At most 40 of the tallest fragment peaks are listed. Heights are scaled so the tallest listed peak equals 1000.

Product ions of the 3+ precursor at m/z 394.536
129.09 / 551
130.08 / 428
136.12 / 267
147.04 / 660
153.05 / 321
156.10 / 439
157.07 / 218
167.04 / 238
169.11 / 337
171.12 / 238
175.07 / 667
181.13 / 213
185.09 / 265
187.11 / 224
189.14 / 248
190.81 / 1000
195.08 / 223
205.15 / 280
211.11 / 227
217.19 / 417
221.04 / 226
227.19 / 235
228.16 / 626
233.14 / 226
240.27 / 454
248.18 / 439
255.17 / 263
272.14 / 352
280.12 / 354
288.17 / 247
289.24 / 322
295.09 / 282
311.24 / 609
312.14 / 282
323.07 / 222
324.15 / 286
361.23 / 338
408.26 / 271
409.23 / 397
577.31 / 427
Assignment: ART[Phospho]PVSELTK
Estimated probability: 98%
Runners-up: none in contention
Bond coverage: 6 of 9
Species: Mus musculus
Measured neutral mass: 1180.586 Da
Order not fixed by the main ion series: A1-R2, P4-V5, S6-E7
Fragment ions:
129.09 / 551 y1-H2O
130.08 / 428 none
136.12 / 267 none
147.04 / 660 y1
153.05 / 321 none
156.10 / 439 b3-H3PO4++
157.07 / 218 none
167.04 / 238 none
169.11 / 337 none
171.12 / 238 none
175.07 / 667 none
181.13 / 213 y3++
185.09 / 265 none
187.11 / 224 none
189.14 / 248 none
190.81 / 1000 none
195.08 / 223 none
205.15 / 280 none
211.11 / 227 b2-NH3
217.19 / 417 none
221.04 / 226 none
227.19 / 235 none
228.16 / 626 b2
233.14 / 226 none
240.27 / 454 none
248.18 / 439 y2
255.17 / 263 none
272.14 / 352 none
280.12 / 354 none
288.17 / 247 none
289.24 / 322 y5++
295.09 / 282 none
311.24 / 609 none
312.14 / 282 none
323.07 / 222 none
324.15 / 286 none
361.23 / 338 y3
408.26 / 271 b4-H3PO4
409.23 / 397 b3
577.31 / 427 y5

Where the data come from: Species: Mus musculus. These spectra were measured on Orbitrap Fusion Lumos. MS2 resolution: low (0.5 m/z tolerance).